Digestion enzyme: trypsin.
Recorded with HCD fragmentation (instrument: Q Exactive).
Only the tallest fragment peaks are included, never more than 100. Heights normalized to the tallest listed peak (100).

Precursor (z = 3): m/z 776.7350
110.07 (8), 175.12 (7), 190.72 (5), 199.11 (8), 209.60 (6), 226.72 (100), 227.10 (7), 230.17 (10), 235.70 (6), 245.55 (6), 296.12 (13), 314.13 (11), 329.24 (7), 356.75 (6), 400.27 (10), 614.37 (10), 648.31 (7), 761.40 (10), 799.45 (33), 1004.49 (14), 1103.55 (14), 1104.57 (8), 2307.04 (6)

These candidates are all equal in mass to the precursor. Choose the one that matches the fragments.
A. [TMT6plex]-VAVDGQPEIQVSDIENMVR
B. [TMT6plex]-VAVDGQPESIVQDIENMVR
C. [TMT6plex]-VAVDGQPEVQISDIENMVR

Option B: [TMT6plex]-VAVDGQPESIVQDIENMVR.

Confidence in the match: very high, 99%
Labelled peaks: y1 175.12; intact tag 230.17; internal PES-18 296.12; internal PES 314.13; b1 329.24; b2 400.27; b4 614.37; y5 648.31; y6 761.40; b6 799.45; y8 1004.49; y9 1103.55; y9 M+1 1104.57